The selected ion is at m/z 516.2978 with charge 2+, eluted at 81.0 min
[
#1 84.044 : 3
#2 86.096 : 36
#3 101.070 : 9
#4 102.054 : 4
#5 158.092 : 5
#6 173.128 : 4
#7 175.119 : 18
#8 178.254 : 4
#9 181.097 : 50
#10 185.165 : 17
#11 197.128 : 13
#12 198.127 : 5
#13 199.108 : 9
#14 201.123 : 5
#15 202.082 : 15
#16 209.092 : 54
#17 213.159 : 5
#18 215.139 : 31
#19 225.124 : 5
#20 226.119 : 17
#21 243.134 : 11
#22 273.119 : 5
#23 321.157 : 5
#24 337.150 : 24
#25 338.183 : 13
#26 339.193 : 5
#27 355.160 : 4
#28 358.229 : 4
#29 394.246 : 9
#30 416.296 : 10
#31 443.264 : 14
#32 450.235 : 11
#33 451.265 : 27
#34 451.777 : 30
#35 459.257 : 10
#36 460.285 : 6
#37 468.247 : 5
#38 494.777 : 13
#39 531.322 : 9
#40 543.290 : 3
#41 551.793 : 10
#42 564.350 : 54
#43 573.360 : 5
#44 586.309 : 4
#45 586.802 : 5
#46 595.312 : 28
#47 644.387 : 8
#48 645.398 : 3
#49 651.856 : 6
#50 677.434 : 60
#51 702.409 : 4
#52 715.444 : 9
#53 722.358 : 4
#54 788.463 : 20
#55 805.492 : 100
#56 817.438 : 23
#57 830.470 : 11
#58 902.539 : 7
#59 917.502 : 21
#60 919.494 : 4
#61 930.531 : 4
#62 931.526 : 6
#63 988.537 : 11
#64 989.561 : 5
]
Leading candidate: (+42.01)-SPQLLIYR
Match confidence: 75%
Other contenders: (+42.01)-SPQILIYR (10%)
Labelled peaks (top candidate):
- 175.119: y1
- 338.183: y2
- 451.265: y3
- 564.350: y4
- 677.434: y5
- 805.492: y6
- 902.539: y7
- 451.777: y7 2+
- 355.160: b3
- 468.247: b4
- 158.092: y1-NH3
- 321.157: y2-NH3
- 788.463: y6-NH3
- 443.264: y7-NH3 2+
- 209.092: b2-H2O
- 337.150: b3-H2O
- 450.235: b4-H2O
- 102.054: a1
- 199.108: a2
- 226.119: PQ internal
- 84.044: immonium Q-NH3
- 86.096: immonium L/I
- 101.070: immonium Q

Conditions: Experimental condition: organism: Saccharomyces cerevisiae. enzyme=trypsin. Ion dissociation was performed by HCD.